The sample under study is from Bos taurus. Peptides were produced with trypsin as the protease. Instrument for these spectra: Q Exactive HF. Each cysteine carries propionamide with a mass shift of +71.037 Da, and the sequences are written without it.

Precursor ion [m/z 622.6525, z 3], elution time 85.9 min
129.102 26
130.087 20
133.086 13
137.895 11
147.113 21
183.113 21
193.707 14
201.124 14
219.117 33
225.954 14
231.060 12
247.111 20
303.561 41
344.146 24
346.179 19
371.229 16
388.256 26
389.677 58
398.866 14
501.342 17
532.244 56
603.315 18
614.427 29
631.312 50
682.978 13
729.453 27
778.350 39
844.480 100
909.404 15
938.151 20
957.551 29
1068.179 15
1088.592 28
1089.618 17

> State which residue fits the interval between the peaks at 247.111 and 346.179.
The gap equals 99.068 and corresponds to valine (V), which has a residue mass of 99.068.

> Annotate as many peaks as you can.
147.113: y1
388.256: y3
501.342: y4
614.427: y5
729.453: y6
844.480: y7
957.551: y8
1088.592: y9
247.111: b2
346.179: b3
532.244: b5
631.312: b6
778.350: b7
129.102: y1-H2O
130.087: y1-NH3
371.229: y3-NH3
183.113: b2-CH4SO
219.117: a2
603.315: a6
231.060: internal DD
344.146: internal LDD

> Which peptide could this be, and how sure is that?
M(+15.99)VVDAVM(+15.99)MLDDLLQLK [highly likely]